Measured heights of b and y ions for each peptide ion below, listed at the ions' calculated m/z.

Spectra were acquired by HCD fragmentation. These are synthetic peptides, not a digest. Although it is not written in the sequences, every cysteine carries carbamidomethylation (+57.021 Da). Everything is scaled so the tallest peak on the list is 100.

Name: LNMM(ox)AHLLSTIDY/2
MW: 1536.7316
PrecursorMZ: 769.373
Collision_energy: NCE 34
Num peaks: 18
182.081 100 y1
228.134 54 b2
297.108 89 y2
357.657 9 b6++
359.175 9 b3
410.192 3 y3
414.199 15 b7++
470.741 6 b8++
506.210 6 b4
514.257 4 b9++
564.781 3 b10++
577.247 7 b5
714.306 59 b6
827.390 71 b7
940.474 54 b8
1027.506 15 b9
1128.554 10 b10
1356.665 5 b12

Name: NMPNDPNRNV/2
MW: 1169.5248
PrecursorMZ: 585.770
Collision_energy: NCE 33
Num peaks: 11
232.129 1 y2
246.091 8 b2
343.143 2 b3
388.230 2 y3
463.228 40 y8++
502.273 3 y4
528.748 2 y9++
599.326 95 y5
714.353 15 y6
828.396 23 y7
925.449 100 y8

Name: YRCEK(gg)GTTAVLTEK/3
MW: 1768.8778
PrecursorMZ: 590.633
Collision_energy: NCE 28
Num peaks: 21
147.113 29 y1
276.155 17 y2
320.172 21 b2
377.203 50 y3
381.224 10 y7++
426.195 47 b5++
454.706 21 b6++
480.202 12 b3
490.287 60 y4
505.230 21 b7++
555.753 9 b8++
589.356 71 y5
609.245 60 b4
660.393 92 y6
697.348 11 b11++
761.440 100 y7
851.383 25 b5
862.488 32 y8
908.404 21 b6
919.509 65 y9
1009.452 7 b7

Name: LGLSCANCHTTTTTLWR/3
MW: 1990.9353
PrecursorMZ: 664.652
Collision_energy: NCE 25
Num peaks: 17
171.113 10 b2
175.119 7 y1
284.197 10 b3
371.229 5 b4
557.742 5 b10++
575.330 5 y4
638.809 5 y10++
676.378 5 y5
695.830 12 y11++
731.349 24 y12++
777.425 7 y6
811.364 44 y13++
854.880 100 y14++
878.473 17 y7
911.422 20 y15++
939.933 56 y16++
979.521 5 y8

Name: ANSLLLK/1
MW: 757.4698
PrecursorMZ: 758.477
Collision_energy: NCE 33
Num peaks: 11
147.113 28 y1
186.087 32 b2
260.197 49 y2
273.119 100 b3
373.281 59 y3
386.203 93 b4
486.365 15 y4
499.287 60 b5
573.397 24 y5
612.372 8 b6
687.440 5 y6

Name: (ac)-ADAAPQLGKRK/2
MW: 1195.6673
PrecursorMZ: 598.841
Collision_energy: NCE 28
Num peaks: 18
147.113 1 y1
229.082 14 b2
300.119 86 b3
303.214 4 y2
365.240 1 y6++
371.156 25 b4
413.767 65 y7++
431.309 2 y3
449.285 13 y8++
484.804 24 y9++
488.330 9 y4
525.788 5 b10++
542.317 11 y10++
601.414 8 y5
729.473 3 y6
826.526 100 y7
897.563 11 y8
968.600 3 y9

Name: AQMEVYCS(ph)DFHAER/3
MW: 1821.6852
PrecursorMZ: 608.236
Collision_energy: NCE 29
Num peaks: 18
175.119 13 y1
200.103 100 b2
304.162 10 y2
330.167 7 y5++
331.143 10 b3
375.199 25 y3
460.186 6 b4
512.258 18 y4
551.195 11 y8++
632.726 44 y9++
659.326 15 y5
682.260 23 y10++
746.782 8 y11++
774.353 13 y6
812.302 17 y12++
941.351 13 y7
1101.382 10 y8
1264.445 8 y9

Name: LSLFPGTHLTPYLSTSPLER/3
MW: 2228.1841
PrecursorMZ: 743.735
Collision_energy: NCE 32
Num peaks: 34
175.119 15 y1
201.123 41 b2
257.653 6 y4++
304.162 4 y2
314.207 21 b3
417.246 2 y3
461.276 5 b4
514.298 32 y4
581.809 10 y10++
582.824 3 b11++
601.330 28 y5
632.333 2 y11++
664.356 2 b12++
702.378 32 y6
757.404 9 y13++
789.410 81 y7
807.928 3 y14++
836.439 5 y15++
853.457 6 b8
858.454 3 b16++
884.965 100 y16++
902.494 38 y8
958.499 33 y17++
963.522 2 b18++
966.541 4 b9
1015.041 7 y18++
1058.557 16 y19++
1065.557 12 y9
1067.588 19 b10
1162.610 94 y10
1263.658 41 y11
1327.704 9 b12
1376.742 17 y12
1671.870 2 y15